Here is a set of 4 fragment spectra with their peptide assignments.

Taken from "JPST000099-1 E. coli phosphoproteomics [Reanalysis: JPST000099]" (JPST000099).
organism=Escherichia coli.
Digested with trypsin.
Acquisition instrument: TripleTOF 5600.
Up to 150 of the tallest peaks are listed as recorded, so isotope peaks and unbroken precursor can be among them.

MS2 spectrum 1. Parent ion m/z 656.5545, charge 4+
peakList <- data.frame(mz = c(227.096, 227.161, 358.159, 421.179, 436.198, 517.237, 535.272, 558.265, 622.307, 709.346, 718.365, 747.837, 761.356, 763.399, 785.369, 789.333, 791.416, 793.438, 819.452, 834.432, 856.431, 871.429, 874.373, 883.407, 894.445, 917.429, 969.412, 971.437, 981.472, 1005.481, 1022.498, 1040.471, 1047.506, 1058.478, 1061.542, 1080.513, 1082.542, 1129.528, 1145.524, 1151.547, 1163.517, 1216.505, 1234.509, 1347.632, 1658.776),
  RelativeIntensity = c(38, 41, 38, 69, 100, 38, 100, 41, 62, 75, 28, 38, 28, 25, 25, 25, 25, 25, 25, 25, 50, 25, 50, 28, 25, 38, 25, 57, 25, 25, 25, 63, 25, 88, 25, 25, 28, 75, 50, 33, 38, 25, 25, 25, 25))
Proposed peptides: {"ASTQELEDMASALFASDFSSVSSDK": "90%"}
Modifications: none
Molecular formula: C110H171N27O45S
Mass error: +9.4 ppm
Protein match: Protein FdhE (fdhE, Q8X8B9)
Protein's organism: Escherichia coli
Order taken from the database: A1-E5, L6-D8, M9-S11, D17-F18, S22-K25
Assigned peaks:
  436.20 y4
  535.27 y5
  622.31 y6
  709.35 y7
  971.44 y9
  1058.48 y10
  1129.53 y11
  517.24 b5
  874.37 b8
  1163.52 b11
  1234.51 b12
  1347.63 b13
  1040.47 y10-H2O
  1216.51 b12-H2O

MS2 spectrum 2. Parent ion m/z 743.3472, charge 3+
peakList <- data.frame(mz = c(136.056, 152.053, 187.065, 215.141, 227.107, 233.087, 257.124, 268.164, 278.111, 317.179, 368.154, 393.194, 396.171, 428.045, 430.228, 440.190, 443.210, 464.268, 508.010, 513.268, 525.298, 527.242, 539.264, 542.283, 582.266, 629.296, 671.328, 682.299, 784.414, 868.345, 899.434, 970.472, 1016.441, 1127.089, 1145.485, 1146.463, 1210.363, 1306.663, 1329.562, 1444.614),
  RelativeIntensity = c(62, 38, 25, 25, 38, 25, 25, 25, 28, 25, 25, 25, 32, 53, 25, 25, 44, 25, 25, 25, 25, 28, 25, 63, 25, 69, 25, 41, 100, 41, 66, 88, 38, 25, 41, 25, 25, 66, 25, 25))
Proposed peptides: {"QQQENAGEMELADLEGFYR": "90%"}
Modifications: none
Molecular formula: C94H142N26O35S
Mass error: +15.5 ppm
Protein match: Arginine--tRNA ligase (argS, Q8XCH2)
Protein's organism: Escherichia coli
Order taken from the database: Q3-E10, G16-R19
Assigned peaks:
  542.28 y4
  671.33 y5
  784.41 y6
  899.43 y7
  970.47 y8
  257.12 b2
  1145.49 b10
  1329.56 b12
  1444.61 b13
  368.15 b3-NH3
  868.35 b8-NH3

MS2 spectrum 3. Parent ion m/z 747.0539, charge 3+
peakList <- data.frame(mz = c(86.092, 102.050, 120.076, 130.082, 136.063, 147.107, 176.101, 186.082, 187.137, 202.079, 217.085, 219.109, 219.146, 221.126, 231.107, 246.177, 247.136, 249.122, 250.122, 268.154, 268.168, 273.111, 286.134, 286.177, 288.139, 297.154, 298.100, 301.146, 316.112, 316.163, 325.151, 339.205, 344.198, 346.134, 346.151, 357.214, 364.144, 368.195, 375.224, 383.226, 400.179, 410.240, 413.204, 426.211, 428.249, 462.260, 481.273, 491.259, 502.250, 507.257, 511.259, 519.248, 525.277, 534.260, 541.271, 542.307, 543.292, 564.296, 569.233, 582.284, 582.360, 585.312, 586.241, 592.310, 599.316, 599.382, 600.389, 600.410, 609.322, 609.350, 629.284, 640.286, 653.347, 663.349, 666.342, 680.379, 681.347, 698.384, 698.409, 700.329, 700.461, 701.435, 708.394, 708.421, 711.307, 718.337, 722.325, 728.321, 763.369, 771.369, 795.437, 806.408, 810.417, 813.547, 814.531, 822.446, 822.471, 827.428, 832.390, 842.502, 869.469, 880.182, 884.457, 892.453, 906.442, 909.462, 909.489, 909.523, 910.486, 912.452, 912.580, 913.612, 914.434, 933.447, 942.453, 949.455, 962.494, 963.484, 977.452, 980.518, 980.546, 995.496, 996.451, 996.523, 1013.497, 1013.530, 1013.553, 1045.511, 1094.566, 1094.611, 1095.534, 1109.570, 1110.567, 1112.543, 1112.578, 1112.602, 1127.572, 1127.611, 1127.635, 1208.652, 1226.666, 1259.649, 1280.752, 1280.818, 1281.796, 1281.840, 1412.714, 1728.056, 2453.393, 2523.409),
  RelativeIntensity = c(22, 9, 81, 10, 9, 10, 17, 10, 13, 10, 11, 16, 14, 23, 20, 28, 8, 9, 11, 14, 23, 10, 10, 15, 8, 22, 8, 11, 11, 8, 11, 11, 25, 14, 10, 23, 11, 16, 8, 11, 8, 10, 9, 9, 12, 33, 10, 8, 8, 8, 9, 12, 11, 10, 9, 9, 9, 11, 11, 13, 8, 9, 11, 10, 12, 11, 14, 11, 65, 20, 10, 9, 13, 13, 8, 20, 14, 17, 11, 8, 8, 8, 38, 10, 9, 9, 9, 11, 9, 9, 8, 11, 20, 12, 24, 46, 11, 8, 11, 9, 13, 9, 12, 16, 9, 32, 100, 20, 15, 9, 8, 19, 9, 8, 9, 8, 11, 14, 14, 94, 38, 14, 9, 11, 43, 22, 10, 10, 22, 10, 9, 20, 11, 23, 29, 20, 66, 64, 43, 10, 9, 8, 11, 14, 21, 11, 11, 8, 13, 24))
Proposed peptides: {"ATLAANGVEGEVFASNVFSEVK": "99%"}
Modifications: none
Molecular formula: C99H155N25O34
Mass error: +10.3 ppm
Protein match: Ribosomal RNA small subunit methyltransferase C (rsmC, Q8X510)
Protein's organism: Escherichia coli
Order taken from the database: A1-L3, N6-G7, V21-K22
Assigned peaks:
  246.18 y2
  375.22 y3
  462.26 y4
  609.32 y5
  708.39 y6
  822.45 y7
  909.46 y8
  980.52 y9
  1127.57 y10
  564.30 y10++
  1226.67 y11
  1412.71 y13
  771.37 y14++
  906.44 y17++
  286.18 b3
  357.21 b4
  428.25 b5
  599.32 b7
  698.38 b8
  827.43 b9
  884.46 b10
  1013.50 b11
  1112.54 b12
  1259.65 b13
  592.31 y5-NH3
  892.45 y8-NH3
  962.49 y9-H2O
  963.48 y9-NH3
  1109.57 y10-H2O
  1208.65 y11-H2O
  933.45 y18-NH3++
  268.17 b3-H2O
  339.21 b4-H2O
  410.24 b5-H2O
  525.28 b6-NH3
  582.28 b7-NH3
  680.38 b8-H2O
  681.35 b8-NH3
  810.42 b9-NH3
  995.50 b11-H2O
  996.45 b11-NH3
  1094.57 b12-H2O
  1095.53 b12-NH3
  316.11 int EGE
  1110.57 y10-H2O isotope

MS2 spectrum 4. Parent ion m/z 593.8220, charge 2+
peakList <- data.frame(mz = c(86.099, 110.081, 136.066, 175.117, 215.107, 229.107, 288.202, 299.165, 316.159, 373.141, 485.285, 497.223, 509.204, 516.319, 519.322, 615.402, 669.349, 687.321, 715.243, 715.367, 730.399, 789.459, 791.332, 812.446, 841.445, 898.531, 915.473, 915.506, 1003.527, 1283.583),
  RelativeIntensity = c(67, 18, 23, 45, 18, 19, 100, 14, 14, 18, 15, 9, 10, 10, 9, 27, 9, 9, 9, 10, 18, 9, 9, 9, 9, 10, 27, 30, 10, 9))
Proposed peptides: {"GTLGQDVIDIR": "99%"}
Modifications: none
Molecular formula: C50H87N15O18
Mass error: -5.0 ppm
Protein match: Citrate synthase (gltA, P0ABH7)
Protein's organism: Escherichia coli
Order taken from the database: G1-L3, G4-Q5, D6-V7, I8-D9
Assigned peaks:
  175.12 y1
  288.20 y2
  516.32 y4
  730.40 y6
  915.47 y8
  841.45 y7-NH3
  86.10 immonium L/I